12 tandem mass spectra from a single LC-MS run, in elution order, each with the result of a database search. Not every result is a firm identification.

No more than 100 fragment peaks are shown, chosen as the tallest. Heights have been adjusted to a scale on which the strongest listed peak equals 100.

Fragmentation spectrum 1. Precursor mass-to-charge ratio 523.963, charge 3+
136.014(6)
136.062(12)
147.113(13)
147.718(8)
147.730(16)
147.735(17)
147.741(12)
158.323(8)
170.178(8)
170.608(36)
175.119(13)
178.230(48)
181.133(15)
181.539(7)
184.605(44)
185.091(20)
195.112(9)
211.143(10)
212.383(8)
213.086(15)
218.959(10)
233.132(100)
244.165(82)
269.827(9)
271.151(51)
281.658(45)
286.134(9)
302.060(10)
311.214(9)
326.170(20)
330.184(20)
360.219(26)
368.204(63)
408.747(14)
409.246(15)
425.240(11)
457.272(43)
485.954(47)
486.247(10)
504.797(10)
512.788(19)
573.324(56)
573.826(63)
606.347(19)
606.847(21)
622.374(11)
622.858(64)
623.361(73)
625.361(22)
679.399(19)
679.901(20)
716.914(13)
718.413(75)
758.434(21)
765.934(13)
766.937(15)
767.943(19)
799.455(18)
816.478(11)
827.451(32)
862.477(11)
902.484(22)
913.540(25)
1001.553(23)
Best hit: DPIVHARPITPEPK, 90%
Elemental formula: C71H116N20O20 | Calculated monoisotopic mass: 1568.8675 Da | Matched intensity: 30% | Cleavages seen: 6 of 13
Ions assigned:
- y2, 244.17
- y11++ isotope, 623.36
- y11++, 622.86
- y10++ isotope, 573.83
- y10++, 573.32
- b3, 326.17
- y12++ isotope, 679.90
- a2, 185.09
- y12++, 679.40
- int PITP, 409.25
- b2, 213.09
- y1, 147.11
- b4, 425.24
- y9++, 504.80

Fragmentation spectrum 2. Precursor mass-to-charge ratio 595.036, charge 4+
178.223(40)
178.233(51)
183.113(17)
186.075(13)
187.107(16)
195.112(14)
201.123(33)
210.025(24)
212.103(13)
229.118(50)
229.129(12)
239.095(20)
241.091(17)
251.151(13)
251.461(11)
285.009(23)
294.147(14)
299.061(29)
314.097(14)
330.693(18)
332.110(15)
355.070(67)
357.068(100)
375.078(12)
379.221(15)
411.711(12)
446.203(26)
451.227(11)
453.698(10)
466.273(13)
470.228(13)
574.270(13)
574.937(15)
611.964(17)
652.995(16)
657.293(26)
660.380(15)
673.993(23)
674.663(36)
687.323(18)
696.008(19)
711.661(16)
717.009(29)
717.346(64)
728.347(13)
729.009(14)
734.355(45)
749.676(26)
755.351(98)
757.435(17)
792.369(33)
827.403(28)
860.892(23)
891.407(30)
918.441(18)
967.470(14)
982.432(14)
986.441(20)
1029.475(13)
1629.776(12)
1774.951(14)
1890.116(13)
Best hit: IDESVLHHVDVQNPHSFEM[Oxidation]K, 90%
Elemental formula: C103H157N29O34S | Calculated monoisotopic mass: 2376.1168 Da | Matched intensity: 37% | Cleavages seen: 9 of 19
Ions assigned:
- y19+++, 755.35
- y18+++ isotope, 717.35
- b2, 229.12
- a2, 201.12
- y13++, 792.37
- y7, 891.41
- y18+++, 717.01
- y7-CH4SO, 827.40
- y5, 657.29
- y7++, 446.20
- y14++, 860.89
- y17+++, 673.99
- y15+++, 611.96
- int DES, 332.11
- y2, 294.15
- int DES-H2O, 314.10
- y14+++, 574.27
- int HVDV, 451.23

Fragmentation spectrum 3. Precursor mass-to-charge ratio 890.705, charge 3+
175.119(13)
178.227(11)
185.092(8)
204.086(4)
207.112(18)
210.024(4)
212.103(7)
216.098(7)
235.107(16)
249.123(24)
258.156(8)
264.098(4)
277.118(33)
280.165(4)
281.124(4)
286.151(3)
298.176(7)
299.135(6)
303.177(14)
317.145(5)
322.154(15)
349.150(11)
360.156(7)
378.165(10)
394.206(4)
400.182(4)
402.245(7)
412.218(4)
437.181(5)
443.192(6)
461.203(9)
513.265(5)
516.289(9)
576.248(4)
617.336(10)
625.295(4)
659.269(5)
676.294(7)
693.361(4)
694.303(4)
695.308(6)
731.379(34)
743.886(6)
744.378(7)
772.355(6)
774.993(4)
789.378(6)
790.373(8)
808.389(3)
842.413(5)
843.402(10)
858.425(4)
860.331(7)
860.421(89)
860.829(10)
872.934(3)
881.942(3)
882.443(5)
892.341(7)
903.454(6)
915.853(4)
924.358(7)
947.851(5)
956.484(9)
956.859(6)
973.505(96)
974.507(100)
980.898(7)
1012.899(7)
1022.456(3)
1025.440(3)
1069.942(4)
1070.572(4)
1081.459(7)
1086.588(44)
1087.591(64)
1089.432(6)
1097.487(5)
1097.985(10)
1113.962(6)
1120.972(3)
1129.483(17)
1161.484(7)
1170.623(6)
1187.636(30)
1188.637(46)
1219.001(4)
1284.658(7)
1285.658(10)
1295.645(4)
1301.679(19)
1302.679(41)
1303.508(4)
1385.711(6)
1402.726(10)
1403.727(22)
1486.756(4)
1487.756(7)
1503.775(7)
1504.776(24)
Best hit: YANPSLLQC[Carbamidomethyl]QQMM[Oxidation]GC[Carbamidomethyl]C[Carbamidomethyl]FKDM[Oxidation]R, 45% / YANPSLLQC[Carbamidomethyl]QQM[Oxidation]MGC[Carbamidomethyl]C[Carbamidomethyl]FKDM[Oxidation]R, 40%
Ions assigned (top candidate):
- a2, 207.11
- y18-CH4SO++, 1129.48
- b2, 235.11
- y2, 322.15
- y1, 175.12
- b3, 349.15
- y2-CH4SO, 258.16
- y18++, 1161.48
- y15++, 1012.90
- y15-CH4SO++, 980.90
- y8, 1089.43
- y3, 437.18
- y14-NH3++, 947.85
- y10-CH4SO, 1303.51

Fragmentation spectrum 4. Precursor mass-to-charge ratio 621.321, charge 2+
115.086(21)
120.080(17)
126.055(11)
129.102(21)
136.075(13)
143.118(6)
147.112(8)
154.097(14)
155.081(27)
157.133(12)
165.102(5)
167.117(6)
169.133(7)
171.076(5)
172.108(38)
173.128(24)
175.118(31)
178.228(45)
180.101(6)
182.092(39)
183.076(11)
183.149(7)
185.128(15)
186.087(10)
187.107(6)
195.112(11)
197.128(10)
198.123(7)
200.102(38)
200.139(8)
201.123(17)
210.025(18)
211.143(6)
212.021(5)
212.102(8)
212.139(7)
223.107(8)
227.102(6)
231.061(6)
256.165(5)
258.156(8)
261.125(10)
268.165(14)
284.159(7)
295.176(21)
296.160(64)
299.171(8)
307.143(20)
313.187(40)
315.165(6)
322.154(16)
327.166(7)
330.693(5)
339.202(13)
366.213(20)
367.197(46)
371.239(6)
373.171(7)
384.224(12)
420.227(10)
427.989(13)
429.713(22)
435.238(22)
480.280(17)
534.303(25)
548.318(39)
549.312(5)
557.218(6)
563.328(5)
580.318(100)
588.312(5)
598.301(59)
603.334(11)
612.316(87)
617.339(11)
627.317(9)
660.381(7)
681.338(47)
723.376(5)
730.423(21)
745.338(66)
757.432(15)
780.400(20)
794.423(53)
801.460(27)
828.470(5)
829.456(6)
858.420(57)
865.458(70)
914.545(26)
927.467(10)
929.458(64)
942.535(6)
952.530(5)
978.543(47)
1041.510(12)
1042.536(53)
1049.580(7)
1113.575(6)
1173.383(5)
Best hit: QALALM[Oxidation]YLM[Oxidation]R, 99%
Elemental formula: C54H92N14O15S2 | Calculated monoisotopic mass: 1240.6308 Da | Matched intensity: 59% | Cleavages seen: 9 of 9
Ions assigned:
- precursor-H2O++, 612.32
- y7-CH4SO, 865.46
- y5, 745.34
- b3-NH3, 296.16
- y7, 929.46
- y4, 598.30
- y6, 858.42
- y6-CH4SO, 794.42
- y8, 1042.54
- y5-CH4SO, 681.34
- y8-CH4SO, 978.54
- b4-NH3, 367.20
- b3, 313.19
- b2-H2O, 182.09
- a2, 172.11
- b2, 200.10
- y1, 175.12
- y4-CH4SO, 534.30
- y3, 435.24
- y6++, 429.71
- b3-H2O, 295.18
- b4-H2O, 366.21
- b5-NH3, 480.28
- y2, 322.15
- int AL, 185.13
- immonium Y, 136.08
- int AL-CO, 157.13
- b4, 384.22
- b2-NH3, 183.08
- int LM[Oxidation], 261.13
- b6-NH3, 627.32
- y2-CH4SO, 258.16
- y9-CH4SO, 1049.58
- y5++, 373.17
- y3-CH4SO, 371.24
- y9, 1113.58
- int ALA, 256.17

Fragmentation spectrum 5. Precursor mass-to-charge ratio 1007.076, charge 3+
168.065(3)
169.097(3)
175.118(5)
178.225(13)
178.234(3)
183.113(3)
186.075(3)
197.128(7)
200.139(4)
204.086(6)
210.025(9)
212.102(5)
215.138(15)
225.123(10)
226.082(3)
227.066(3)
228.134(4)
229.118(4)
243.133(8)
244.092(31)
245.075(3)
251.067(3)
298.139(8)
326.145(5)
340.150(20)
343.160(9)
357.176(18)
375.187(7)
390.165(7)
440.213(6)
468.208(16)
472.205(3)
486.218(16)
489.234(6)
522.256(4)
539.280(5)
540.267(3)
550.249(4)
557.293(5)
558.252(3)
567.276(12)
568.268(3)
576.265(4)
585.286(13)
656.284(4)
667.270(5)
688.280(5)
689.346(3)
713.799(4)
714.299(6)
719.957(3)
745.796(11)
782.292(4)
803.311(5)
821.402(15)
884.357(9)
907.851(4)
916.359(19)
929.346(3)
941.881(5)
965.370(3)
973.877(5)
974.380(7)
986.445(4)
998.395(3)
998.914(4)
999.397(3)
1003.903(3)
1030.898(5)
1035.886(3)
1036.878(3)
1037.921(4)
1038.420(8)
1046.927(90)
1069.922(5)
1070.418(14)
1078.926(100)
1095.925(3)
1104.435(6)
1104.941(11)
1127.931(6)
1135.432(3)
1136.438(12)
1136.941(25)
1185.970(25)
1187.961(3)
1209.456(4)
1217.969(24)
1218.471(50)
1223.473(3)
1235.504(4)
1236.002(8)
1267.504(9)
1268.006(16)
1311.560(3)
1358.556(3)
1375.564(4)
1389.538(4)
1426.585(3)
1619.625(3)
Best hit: ELDQVYDPNNPEDDMEERYEEM[Oxidation]SR, 95% / ELDQVYDPNNPEDDM[Oxidation]EERYEEMSR, 5%
Elemental formula: C123H183N33O52S2 | Calculated monoisotopic mass: 3018.2131 Da | Matched intensity: 70% | Cleavages seen: 11 of 23
Ions assigned (top candidate):
- y17++, 1078.93
- y17-CH4SO++, 1046.93
- y19++ isotope, 1218.47
- y18++ isotope, 1136.94
- y19-CH4SO++, 1185.97
- y19++, 1217.97
- b3-H2O, 340.15
- y14++, 916.36
- int LDQ, 357.18
- b4, 486.22
- b4-H2O, 468.21
- y20++ isotope, 1268.01
- a2, 215.14
- y17-NH3++, 1070.42
- b5, 585.29
- b5-H2O, 567.28
- y18++, 1136.44
- y18-CH4SO++ isotope, 1104.94
- y11++, 745.80
- b2-H2O, 225.12
- y14-CH4SO++, 884.36
- y20++, 1267.50
- int DQV, 343.16
- y20-CH4SO++ isotope, 1236.00
- b2, 243.13
- y11-CH4SO++ isotope, 714.30
- y18-NH3++, 1127.93
- y18-CH4SO++, 1104.44
- y12++, 803.31
- y10++, 688.28
- y1, 175.12
- int PNN, 326.15
- y5, 667.27
- a5, 557.29
- y17-H2O++, 1069.92
- y10-CH4SO++, 656.28
- y11-CH4SO++, 713.80
- y19-NH3++, 1209.46
- y20-CH4SO++, 1235.50
- y14-NH3++, 907.85
- y10, 1375.56
- y11-CH4SO, 1426.59
- y10-CH4SO, 1311.56

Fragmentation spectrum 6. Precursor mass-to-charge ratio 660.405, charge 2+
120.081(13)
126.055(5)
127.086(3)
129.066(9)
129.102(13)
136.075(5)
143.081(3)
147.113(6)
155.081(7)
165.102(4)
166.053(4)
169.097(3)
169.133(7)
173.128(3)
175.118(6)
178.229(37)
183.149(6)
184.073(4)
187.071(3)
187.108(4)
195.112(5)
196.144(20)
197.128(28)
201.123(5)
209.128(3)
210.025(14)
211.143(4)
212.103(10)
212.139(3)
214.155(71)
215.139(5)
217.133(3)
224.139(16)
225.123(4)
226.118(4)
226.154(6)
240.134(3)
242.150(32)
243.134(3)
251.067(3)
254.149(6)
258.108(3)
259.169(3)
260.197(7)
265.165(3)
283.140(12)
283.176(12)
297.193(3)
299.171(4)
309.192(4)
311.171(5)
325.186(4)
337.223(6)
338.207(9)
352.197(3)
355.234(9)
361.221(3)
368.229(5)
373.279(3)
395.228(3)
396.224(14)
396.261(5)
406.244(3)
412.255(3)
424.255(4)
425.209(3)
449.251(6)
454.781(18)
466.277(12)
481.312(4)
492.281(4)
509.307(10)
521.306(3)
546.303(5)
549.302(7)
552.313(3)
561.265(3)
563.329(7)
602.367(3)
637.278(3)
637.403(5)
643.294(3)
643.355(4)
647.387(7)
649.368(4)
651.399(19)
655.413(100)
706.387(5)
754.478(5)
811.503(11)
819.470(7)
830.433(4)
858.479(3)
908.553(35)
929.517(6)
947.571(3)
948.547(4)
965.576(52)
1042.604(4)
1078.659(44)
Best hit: QILGPGVPNALLK, 99%
Elemental formula: C61H106N16O16 | Calculated monoisotopic mass: 1318.7973 Da | Matched intensity: 66% | Cleavages seen: 9 of 12
Ions assigned:
- y6, 655.41
- a2, 214.16
- y10, 965.58
- y11, 1078.66
- y9, 908.55
- b2, 242.15
- int VP, 197.13
- precursor-H2O++, 651.40
- y9++, 454.78
- b2-H2O, 224.14
- int PNAL, 396.22
- y1-H2O, 129.10
- int PNA, 283.14
- y8, 811.50
- b5, 509.31
- int PN, 212.10
- b3, 355.23
- b3-NH3, 338.21
- int VP-CO, 169.13
- b7-H2O, 647.39
- y2, 260.20
- b6-NH3, 549.30
- int GP, 155.08
- b3-H2O, 337.22
- int PGV, 254.15
- y1, 147.11
- b10-H2O, 929.52
- y7, 754.48
- int VPN, 311.17
- b2-NH3, 225.12
- y10-NH3, 948.55
- b11-H2O, 1042.60
- b5-NH3, 492.28
- int NAL, 299.17
- int LGPG, 325.19
- a5, 481.31
- b9-H2O, 858.48
- int GP-CO, 127.09
- y3, 373.28
- b4, 412.26
- b4-NH3, 395.23

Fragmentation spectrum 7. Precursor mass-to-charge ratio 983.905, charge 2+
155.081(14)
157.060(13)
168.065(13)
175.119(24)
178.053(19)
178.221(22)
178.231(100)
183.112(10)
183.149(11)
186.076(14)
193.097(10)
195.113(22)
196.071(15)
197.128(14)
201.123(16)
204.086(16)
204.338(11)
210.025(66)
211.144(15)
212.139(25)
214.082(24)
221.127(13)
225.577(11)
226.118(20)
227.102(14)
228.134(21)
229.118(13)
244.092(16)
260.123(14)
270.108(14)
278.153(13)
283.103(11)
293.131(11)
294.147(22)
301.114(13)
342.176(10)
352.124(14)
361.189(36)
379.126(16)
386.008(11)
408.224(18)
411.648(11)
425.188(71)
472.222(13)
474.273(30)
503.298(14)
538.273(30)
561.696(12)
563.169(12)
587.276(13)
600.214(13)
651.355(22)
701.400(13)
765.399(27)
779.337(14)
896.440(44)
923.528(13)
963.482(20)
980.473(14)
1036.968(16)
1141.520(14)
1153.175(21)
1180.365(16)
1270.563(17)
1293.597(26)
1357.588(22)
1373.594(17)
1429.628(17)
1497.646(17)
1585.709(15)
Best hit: GSSSSGM[Oxidation]SENMMNMLLM[Oxidation]K, 55% / GSSSSGM[Oxidation]SENMMNM[Oxidation]LLMK, 35%
Ions assigned (top candidate):
- y7, 896.44
- y6, 765.40
- y11-CH4SO, 1293.60
- b3-H2O, 214.08
- y5, 651.36
- y11, 1357.59
- y2, 294.15
- y8-CH4SO, 963.48
- y10, 1270.56
- y13-CH4SO, 1497.65
- y9, 1141.52
- y6-CH4SO, 701.40
- b4-H2O, 301.11

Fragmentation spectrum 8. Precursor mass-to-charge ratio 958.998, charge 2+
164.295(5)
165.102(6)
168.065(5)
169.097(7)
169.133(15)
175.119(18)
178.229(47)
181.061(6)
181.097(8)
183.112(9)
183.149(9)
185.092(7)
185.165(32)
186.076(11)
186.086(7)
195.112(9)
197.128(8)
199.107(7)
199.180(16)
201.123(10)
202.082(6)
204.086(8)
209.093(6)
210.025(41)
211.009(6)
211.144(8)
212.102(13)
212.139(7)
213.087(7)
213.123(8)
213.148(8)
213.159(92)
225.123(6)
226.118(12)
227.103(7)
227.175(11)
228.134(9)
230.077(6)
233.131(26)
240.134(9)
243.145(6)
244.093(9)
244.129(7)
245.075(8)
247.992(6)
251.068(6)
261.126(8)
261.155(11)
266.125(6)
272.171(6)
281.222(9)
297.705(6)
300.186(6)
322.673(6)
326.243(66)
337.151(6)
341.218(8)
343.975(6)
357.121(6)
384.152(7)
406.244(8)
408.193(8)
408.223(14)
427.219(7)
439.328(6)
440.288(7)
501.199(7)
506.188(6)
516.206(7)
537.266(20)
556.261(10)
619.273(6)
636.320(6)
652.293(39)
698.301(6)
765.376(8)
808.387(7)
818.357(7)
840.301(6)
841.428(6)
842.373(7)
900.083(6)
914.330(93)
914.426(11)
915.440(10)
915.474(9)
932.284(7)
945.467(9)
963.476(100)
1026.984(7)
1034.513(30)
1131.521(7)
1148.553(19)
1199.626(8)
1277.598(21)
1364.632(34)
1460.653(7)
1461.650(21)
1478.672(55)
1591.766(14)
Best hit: LVLINSENAPTIDEFNK, 99%
Elemental formula: C85H137N21O29 | Calculated monoisotopic mass: 1915.9891 Da | Matched intensity: 53% | Cleavages seen: 13 of 16
Ions assigned:
- y8, 963.48
- b2, 213.16
- b3, 326.24
- y13, 1478.67
- y5, 652.29
- y12, 1364.63
- a2, 185.17
- y9, 1034.51
- y13-NH3, 1461.65
- y11, 1277.60
- y4, 537.27
- y10, 1148.55
- int LI-CO, 199.18
- y14, 1591.77
- y3, 408.22
- int LI, 227.18
- y2, 261.16
- int PTIDE, 556.26
- int EN, 244.09
- y8-H2O, 945.47
- int IN, 228.13
- int PT-H2O, 181.10
- int DE, 245.08
- y6, 765.38
- int LIN, 341.22
- int VLIN, 440.29
- y13-H2O, 1460.65
- int PTID, 427.22
- y10-NH3, 1131.52
- int NA, 186.09
- int PT, 199.11
- y2-NH3, 244.13
- int AP, 169.10
- y2-H2O, 243.15
- b4, 439.33
- int DEFN, 506.19
- int NS, 202.08

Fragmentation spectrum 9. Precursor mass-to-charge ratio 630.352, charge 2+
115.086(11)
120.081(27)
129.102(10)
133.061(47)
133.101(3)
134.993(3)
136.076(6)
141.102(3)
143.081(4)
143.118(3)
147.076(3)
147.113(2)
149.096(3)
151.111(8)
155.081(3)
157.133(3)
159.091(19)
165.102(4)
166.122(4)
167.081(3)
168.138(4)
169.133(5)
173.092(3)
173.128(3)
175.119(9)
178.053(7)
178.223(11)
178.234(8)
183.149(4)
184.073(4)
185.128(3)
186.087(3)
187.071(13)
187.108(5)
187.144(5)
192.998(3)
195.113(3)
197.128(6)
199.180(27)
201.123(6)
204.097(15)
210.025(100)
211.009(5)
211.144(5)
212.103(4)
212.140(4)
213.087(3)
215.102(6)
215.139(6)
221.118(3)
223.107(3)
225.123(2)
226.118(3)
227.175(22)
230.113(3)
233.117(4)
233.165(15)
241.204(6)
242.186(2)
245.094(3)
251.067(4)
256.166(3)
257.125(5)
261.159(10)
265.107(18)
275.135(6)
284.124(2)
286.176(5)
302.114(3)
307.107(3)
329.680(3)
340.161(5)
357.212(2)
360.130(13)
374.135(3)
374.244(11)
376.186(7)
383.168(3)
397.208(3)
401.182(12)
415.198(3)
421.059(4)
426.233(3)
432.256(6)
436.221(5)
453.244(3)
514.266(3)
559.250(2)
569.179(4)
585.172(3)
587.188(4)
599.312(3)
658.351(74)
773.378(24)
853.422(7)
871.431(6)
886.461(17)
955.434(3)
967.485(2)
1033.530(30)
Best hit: ILFLDPEGTVR, 99%
Elemental formula: C58H94N14O17 | Calculated monoisotopic mass: 1258.6921 Da | Matched intensity: 31% | Cleavages seen: 6 of 10
Ions assigned:
- y6, 658.35
- y9, 1033.53
- immonium F, 120.08
- a2, 199.18
- y7, 773.38
- b2, 227.18
- y8, 886.46
- b3, 374.24
- y1, 175.12
- int FLD, 376.19
- y4, 432.26
- y6++, 329.68
- int PEG, 284.12

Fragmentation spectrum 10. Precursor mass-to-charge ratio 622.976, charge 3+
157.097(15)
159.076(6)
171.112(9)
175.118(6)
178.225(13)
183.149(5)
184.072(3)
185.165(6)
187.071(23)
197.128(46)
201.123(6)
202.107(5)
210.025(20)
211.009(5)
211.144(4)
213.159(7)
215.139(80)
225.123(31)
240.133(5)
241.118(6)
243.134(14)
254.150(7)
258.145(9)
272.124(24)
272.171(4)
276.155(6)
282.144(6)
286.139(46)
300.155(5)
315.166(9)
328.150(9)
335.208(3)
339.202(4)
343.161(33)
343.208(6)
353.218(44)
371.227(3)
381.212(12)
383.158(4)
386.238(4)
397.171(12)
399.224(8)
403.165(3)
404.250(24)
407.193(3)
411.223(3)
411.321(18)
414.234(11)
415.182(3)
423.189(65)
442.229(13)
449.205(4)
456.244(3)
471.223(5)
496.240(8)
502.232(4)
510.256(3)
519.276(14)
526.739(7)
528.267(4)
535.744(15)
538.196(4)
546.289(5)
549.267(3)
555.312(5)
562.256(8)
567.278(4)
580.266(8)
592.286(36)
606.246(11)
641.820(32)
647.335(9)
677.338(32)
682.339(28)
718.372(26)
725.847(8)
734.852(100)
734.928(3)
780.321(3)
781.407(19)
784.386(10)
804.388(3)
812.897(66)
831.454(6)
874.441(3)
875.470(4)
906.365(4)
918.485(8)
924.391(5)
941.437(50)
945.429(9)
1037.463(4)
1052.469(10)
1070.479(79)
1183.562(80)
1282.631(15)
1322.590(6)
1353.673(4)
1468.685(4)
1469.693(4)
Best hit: ELGVDAVIEC[Carbamidomethyl]VYDKEK, 99%
Elemental formula: C81H131N19O29S | Calculated monoisotopic mass: 1865.9081 Da | Matched intensity: 68% | Cleavages seen: 13 of 15
Ions assigned:
- y12++, 734.85
- y9, 1183.56
- a2, 215.14
- y8, 1070.48
- y14++, 812.90
- y7, 941.44
- int VDA, 286.14
- y9++, 592.29
- int GVDA, 343.16
- y11++, 677.34
- y10++, 641.82
- b2-H2O, 225.12
- y5, 682.34
- y3, 404.25
- int GVD, 272.12
- int DA, 187.07
- y6, 781.41
- y10, 1282.63
- int GV, 157.10
- y8++, 535.74
- y4, 519.28
- b2, 243.13
- b4-H2O, 381.21
- y8-H2O, 1052.47
- y13++, 784.39
- y2-H2O, 258.15
- int LG, 171.11
- y12-H2O++, 725.85
- b4, 399.22
- b5-H2O, 496.24
- int VI, 213.16
- y8-H2O++, 526.74
- int VI-CO, 185.17
- y2, 276.16
- int DA-CO, 159.08
- b3-H2O, 282.14
- y7++, 471.22
- b3, 300.16
- b6-H2O, 567.28
- y11, 1353.67
- y12 isotope, 1469.69
- y3-H2O, 386.24
- int C[Carbamidomethyl]VYD, 538.20
- int VIEC[Carbamidomethyl], 502.23
- y12, 1468.69
- int IEC[Carbamidomethyl], 403.17
- int YDK, 407.19
- a4, 371.23
- y14-NH3++, 804.39

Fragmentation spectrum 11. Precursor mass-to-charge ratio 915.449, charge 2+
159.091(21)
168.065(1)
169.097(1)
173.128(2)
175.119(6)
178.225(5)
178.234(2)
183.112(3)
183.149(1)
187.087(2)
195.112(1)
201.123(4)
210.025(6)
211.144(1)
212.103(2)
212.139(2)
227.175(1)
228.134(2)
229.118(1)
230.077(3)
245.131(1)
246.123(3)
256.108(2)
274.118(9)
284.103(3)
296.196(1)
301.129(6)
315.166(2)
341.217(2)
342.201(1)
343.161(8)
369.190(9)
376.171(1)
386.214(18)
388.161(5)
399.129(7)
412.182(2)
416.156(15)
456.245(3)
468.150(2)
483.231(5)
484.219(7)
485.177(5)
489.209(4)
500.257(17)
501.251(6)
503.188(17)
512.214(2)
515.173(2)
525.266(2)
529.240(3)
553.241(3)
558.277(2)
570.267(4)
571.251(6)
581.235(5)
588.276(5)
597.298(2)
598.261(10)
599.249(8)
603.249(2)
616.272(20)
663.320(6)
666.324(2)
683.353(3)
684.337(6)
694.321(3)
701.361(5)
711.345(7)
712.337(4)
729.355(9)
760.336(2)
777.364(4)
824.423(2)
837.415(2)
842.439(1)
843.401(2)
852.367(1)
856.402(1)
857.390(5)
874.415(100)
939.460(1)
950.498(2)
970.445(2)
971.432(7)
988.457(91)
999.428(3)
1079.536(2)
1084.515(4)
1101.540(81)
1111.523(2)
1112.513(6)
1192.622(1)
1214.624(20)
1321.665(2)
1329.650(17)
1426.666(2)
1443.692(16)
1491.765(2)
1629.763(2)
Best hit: ISWNDIINPNYNPNR, 99%
Elemental formula: C81H120N24O25 | Calculated monoisotopic mass: 1828.8856 Da | Matched intensity: 82% | Cleavages seen: 12 of 14
Ions assigned:
- y7, 874.42
- y8, 988.46
- y9, 1101.54
- immonium W, 159.09
- y10, 1214.62
- b5, 616.27
- y3, 386.21
- y11, 1329.65
- int SWND, 503.19
- y4, 500.26
- y12, 1443.69
- int WND, 416.16
- b5-H2O, 598.26
- b6, 729.36
- b3-H2O, 369.19
- int SW, 274.12
- int NDI, 343.16
- b5-NH3, 599.25
- b6-H2O, 711.35
- y8-NH3, 971.43
- b4-NH3, 484.22
- y5, 663.32
- int WN, 301.13
- y1, 175.12
- b4-H2O, 483.23
- y7-NH3, 857.39
- a6, 701.36
- int SWN, 388.16
- a5, 588.28
- y6, 777.36
- b2, 201.12
- y9-NH3, 1084.52
- int NPNY, 489.21
- int NDII, 456.25
- int WNDI, 529.24
- int ND, 230.08
- b2-H2O, 183.11
- int SW-CO, 246.12
- int SW-H2O, 256.11
- b12-H2O, 1426.67
- int IN, 228.13
- a2, 173.13
- int IIN, 341.22
- int NP, 212.10
- y6-NH3, 760.34
- b7-H2O, 824.42
- y13, 1629.76
- int DII, 342.20
- b7, 842.44
- b8-NH3, 939.46
- int DI, 229.12
- int II, 227.18

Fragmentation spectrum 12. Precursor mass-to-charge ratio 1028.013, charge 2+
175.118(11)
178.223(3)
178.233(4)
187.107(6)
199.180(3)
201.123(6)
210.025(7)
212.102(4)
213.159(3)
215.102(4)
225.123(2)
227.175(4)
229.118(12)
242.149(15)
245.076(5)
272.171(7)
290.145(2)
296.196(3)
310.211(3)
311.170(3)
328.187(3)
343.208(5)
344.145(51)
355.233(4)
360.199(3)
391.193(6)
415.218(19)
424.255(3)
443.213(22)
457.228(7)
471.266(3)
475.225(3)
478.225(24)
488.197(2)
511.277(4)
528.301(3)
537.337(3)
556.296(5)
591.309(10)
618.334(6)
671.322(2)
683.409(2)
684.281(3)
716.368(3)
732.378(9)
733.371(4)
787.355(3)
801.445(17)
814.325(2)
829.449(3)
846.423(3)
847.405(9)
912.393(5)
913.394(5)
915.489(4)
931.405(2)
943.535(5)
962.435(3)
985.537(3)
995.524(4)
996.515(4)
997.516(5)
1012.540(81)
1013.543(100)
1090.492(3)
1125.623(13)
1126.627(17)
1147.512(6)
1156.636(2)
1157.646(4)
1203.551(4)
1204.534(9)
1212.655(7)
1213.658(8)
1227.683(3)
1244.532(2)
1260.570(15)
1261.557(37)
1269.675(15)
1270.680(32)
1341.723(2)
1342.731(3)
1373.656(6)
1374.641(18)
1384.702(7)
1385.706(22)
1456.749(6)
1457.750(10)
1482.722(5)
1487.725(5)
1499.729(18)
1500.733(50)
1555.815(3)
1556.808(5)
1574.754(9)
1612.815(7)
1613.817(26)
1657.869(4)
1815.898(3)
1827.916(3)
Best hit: VEDVIDDGSLPNPLLSTDR, 99%
Elemental formula: C87H143N23O34 | Calculated monoisotopic mass: 2054.0168 Da | Matched intensity: 51% | Cleavages seen: 16 of 18
Ions assigned:
- y9 isotope, 1013.54
- y9, 1012.54
- b3, 344.15
- y4, 478.23
- b4, 443.21
- a4, 415.22
- y14, 1499.73
- y7, 801.45
- y10 isotope, 1126.63
- y12, 1269.68
- y10, 1125.62
- b2, 229.12
- y1, 175.12
- y5, 591.31
- y11 isotope, 1213.66
- y11, 1212.66
- y15, 1612.82
- y13, 1384.70
- int EDVI, 457.23
- a2, 201.12
- y3, 391.19
- b9-H2O isotope, 913.39
- b9-H2O, 912.39
- b5, 556.30
- y8, 915.49
- int DVI, 328.19
- a5, 528.30
- b6, 671.32
- y2, 290.15

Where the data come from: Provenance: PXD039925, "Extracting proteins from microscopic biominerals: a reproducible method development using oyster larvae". The sample was taken from Magallana hongkongensis. The sample: material: larval shell; time: larva. Protease for the digest: trypsin. Instrument = Orbitrap Fusion Lumos; fragmentation = HCD.